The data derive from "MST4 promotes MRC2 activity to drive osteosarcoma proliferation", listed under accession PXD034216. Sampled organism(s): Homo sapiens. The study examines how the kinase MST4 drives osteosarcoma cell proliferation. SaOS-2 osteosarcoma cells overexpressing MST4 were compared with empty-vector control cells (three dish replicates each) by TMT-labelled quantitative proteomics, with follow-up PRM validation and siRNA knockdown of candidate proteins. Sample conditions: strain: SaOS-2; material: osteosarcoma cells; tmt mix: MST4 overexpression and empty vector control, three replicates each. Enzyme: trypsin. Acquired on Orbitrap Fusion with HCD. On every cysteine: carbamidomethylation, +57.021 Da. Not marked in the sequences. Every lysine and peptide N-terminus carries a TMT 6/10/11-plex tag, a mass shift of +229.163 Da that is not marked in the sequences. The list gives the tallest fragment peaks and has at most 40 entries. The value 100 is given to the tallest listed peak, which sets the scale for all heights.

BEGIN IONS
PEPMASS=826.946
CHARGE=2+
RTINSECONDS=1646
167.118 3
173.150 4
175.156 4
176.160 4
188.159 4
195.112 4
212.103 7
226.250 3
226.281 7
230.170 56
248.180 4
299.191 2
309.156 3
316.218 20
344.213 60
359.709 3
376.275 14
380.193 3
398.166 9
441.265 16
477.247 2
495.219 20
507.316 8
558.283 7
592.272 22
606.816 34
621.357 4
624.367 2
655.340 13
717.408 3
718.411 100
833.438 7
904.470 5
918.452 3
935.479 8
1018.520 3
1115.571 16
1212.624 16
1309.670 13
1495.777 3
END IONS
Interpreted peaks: 167.118 (internal PP-CO) | 195.112 (internal PP) | 212.103 (internal PN) | 230.170 (tag ion) | 309.156 (internal PPN) | 316.218 (a1) | 344.213 (b1) | 376.275 (y1) | 380.193 (internal PPNA) | 398.166 (internal PNAD) | 441.265 (b2) | 477.247 (internal PPPNA) | 495.219 (internal PPNAD) | 507.316 (y2) | 558.283 (y8 2+) | 592.272 (internal PPPNAD) | 606.816 (y9 2+) | 621.357 (y3) | 655.340 (y10 2+) | 718.411 (y4) | 833.438 (y5) | 904.470 (y6) | 918.452 (b7-NH3) | 935.479 (b7) | 1018.520 (y7) | 1115.571 (y8) | 1212.624 (y9) | 1309.670 (y10)
What it could be:
- NPPPNADPNMK (firm, 99%)
Modified residues: only the fixed ones | Chemical formula: C66[13C]8H119N17[15N]2O21S | Explained intensity: 91% | Backbone bonds with an ion: 10 of 10 | From protein: Far upstream element-binding protein 1 (FUBP1, Q96AE4) | Position in protein: 415-425 | Organism: Homo sapiens | Precursor neutral mass: 1651.877 Da